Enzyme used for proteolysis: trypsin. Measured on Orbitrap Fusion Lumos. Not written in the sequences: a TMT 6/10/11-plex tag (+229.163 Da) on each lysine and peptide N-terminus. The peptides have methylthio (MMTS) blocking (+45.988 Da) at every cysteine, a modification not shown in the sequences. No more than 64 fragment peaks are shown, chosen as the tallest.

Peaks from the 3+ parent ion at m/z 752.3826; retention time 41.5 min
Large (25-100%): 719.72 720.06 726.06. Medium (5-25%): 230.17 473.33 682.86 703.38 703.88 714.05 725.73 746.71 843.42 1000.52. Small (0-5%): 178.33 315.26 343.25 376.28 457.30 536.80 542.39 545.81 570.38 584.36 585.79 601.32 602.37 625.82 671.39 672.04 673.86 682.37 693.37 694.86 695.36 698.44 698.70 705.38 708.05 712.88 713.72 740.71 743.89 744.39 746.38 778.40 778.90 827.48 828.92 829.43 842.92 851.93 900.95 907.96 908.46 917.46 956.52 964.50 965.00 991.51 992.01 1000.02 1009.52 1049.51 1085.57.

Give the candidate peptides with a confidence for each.
LNLQEEEGSTRS(+79.97)EPK (high) or LNLQEEEGS(+79.97)TRSEPK (very low)
The peaks do not settle the modification site.

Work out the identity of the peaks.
{"precursor-H3PO4+++": 719.72, "y2": 473.33, "tag ion": 230.17, "precursor-NH3+++": 746.71, "b13-H3PO4++ isotope": 843.42, "b1": 343.25, "b2": 457.30, "b5": 827.48, "b12-H3PO4++ isotope": 778.90, "b6": 956.52, "y1": 376.28, "y4-H3PO4": 671.39, "b4": 698.44, "b12-H3PO4++": 778.40, "b11++ isotope": 744.39, "b7": 1085.57, "b13-H3PO4++": 842.92, "b3": 570.38, "a1": 315.26, "precursor-H2O+++": 746.38, "y8-H3PO4++": 536.80, "y3": 602.37, "b11++": 743.89, "y8++": 585.79, "y3-H2O": 584.36, "y9-H3PO4++": 601.32, "a3": 542.39, "y14-H3PO4++": 907.96}